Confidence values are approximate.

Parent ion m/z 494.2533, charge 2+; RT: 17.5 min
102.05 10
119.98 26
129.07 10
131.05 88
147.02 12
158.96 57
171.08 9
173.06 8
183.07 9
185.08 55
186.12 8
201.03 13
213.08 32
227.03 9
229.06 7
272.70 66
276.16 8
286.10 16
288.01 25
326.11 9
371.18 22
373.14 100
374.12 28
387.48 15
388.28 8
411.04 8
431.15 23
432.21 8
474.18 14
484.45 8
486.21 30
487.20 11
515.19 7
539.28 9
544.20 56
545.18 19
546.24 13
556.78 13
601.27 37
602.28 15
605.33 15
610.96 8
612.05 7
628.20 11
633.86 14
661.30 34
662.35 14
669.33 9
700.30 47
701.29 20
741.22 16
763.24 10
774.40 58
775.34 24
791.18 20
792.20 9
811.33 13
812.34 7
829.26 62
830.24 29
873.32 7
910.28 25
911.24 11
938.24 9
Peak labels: 129.07 [y_1-H2O]; 131.05 [a_2]; 147.02 [y_1]; 158.96 [b_2]; 276.16 [y_2]; 288.01 [b_3]; 373.14 [y_3]; 374.12 [y_3 isotope]; 474.18 [a_5]; 486.21 [y_4]; 487.20 [y_4 isotope]; 601.27 [y_5]; 602.28 [y_5 isotope]; 700.30 [y_6]; 701.29 [y_6 isotope]; 811.33 [y_7-H2O]; 829.26 [y_7]; 830.24 [y_7 isotope]
Sequences that fit:
1. SAEVDLPEK	almost certain
Calculated monoisotopic mass: 986.4920 Da
Precursor error: +0.0 ppm
Source protein: Exostosin-2 (EXT2, Q93063)
Location: 237-245
Taxon: Homo sapiens
Measured neutral mass: 986.492 Da

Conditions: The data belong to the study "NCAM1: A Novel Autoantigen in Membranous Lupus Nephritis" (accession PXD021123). The sample material stems from Homo sapiens. Conditions of this sample: material: frozen kidney biopsy tissue; extract: IgG co-immunoprecipitation (protein G beads). Protein cleavage by trypsin. Peptides were fragmented with HCD and the spectra were recorded on Orbitrap Fusion Lumos. MS2 resolution: low (0.5 m/z tolerance).